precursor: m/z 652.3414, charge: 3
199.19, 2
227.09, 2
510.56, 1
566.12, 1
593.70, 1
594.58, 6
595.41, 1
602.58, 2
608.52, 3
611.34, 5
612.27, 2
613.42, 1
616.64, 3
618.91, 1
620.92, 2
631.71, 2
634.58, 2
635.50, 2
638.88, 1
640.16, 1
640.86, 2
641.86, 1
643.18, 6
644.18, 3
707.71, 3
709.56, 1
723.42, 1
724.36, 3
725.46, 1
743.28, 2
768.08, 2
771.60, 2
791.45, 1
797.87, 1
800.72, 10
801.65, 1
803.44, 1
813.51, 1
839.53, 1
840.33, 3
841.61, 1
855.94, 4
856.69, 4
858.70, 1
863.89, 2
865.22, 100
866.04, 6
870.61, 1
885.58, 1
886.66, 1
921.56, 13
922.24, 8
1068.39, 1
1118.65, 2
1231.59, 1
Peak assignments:
611.34,y5
724.36,y6 +I
594.58,y10^2+
743.28,y13^2+ +ALL
800.72,y14^2+ +D
865.22,y15^2+ +E
921.56,y16^2+ +L
227.09,b2 +IL
616.64,b11^2+
840.33,b15^2+
855.94,y15-H2O^2+
612.27,y5 isotope
725.46,y6 isotope
Leading candidate: ILEDALLGDKYISM[Oxidation]TEK (very strong, 99%)
Elemental formula: C86H143N19O30S
Precursor error: +2.8 ppm
Cleavages seen: 8 of 16
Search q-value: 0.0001
Residues whose order the peaks leave open: A5-L7, G8-Y11, S13-T15, E16-K17

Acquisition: Species listed for the study: Bathymodiolus thermophilus and Bathymodiolus azoricus. Sample conditions: material: gill tissue. Peptides were generated by digestion with trypsin. MS2 resolution: low (0.5 m/z tolerance).